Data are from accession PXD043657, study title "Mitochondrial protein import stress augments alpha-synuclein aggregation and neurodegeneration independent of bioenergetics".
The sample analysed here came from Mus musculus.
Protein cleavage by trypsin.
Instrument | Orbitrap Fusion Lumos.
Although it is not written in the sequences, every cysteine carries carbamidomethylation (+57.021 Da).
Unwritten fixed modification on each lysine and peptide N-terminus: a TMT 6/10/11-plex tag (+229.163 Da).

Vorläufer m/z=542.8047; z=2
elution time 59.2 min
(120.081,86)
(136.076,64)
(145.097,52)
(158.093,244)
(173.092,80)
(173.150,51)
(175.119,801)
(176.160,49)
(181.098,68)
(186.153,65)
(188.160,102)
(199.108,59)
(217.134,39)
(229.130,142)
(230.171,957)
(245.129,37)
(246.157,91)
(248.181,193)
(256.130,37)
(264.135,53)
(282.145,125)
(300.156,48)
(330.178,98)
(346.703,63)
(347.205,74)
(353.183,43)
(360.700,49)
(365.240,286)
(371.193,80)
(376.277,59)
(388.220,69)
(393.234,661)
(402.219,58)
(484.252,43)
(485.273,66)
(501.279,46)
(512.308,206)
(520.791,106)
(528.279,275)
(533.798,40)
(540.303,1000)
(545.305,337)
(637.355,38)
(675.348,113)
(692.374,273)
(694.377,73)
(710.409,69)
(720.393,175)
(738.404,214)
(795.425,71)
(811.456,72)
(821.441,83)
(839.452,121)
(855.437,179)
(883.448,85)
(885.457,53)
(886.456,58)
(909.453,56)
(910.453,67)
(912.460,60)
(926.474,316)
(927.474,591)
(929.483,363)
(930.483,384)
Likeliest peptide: YFPTTAR, probability 0.99
Precursor error: +3.0 ppm
Matched intensity: 67%
Species: Mus musculus
Measured neutral mass: 1083.595 Da
Stretches of unproven order: none
Ions assigned: 120.081 [Imm-F], 136.076 [Imm-Y], 145.097 [int TA-CO], 158.093 [y1-NH3], 173.092 [int TA], 175.119 [y1], 181.098 [int PT-H2O], 199.108 [int PT], 217.134 [int FP-CO], 229.130 [y2-NH3], 230.171 [intact tag], 245.129 [int FP], 246.157 [y2], 282.145 [int PTT-H2O], 300.156 [int PTT], 330.178 [y3-NH3], 347.205 [y3], 365.240 [a1], 371.193 [int PTTA], 393.234 [b1], 512.308 [a2], 528.279 [y5-NH3], 533.798 [precursor-H2O++], 540.303 [b2], 545.305 [y5], 637.355 [b3], 675.348 [y6-NH3], 692.374 [y6], 710.409 [a4], 720.393 [b4-H2O], 738.404 [b4], 811.456 [a5], 821.441 [b5-H2O], 839.452 [b5]